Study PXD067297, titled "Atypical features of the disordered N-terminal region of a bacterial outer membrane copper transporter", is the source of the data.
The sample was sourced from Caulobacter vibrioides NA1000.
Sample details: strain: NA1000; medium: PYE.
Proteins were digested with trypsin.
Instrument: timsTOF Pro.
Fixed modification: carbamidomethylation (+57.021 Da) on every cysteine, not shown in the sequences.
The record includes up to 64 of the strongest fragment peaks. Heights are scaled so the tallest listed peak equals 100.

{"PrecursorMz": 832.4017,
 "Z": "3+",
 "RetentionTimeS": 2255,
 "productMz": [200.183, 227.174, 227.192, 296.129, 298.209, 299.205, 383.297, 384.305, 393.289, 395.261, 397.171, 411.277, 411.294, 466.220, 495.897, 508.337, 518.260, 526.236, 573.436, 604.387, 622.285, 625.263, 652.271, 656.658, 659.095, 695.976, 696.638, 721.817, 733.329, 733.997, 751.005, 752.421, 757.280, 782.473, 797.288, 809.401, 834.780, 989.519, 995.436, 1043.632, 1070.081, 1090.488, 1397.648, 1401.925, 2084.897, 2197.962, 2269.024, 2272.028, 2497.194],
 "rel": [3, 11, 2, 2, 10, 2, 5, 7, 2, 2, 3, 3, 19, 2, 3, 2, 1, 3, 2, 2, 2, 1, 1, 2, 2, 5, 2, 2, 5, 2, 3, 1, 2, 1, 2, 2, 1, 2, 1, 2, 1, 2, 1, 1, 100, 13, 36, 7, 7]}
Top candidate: LIALPDETTVYCAHEYTASNAR
Confidence: probable
Not ruled out: -
Modifications: only the fixed ones
Chemical formula: C108H167N29O37S
Theoretical neutral mass: 2494.1798 Da
Error: +1.4 ppm
Explained intensity: 71%
Backbone bonds with an ion: 7 of 21
Protein: Hydroxyacylglutathione hydrolase (gloB, A0A0H3C4Z8)
Protein positions: 157-178
Peaks accounted for: 2084.90 y18; 2269.02 y20; 411.29 b4; 2197.96 y19; 227.17 b2; 298.21 b3; 733.33 y19+++; 383.30 a4; 508.34 b5; 393.29 b4-H2O; 721.82 y12++; 1090.49 y19-H2O++; 395.26 internal IALP; 518.26 y5; 752.42 b7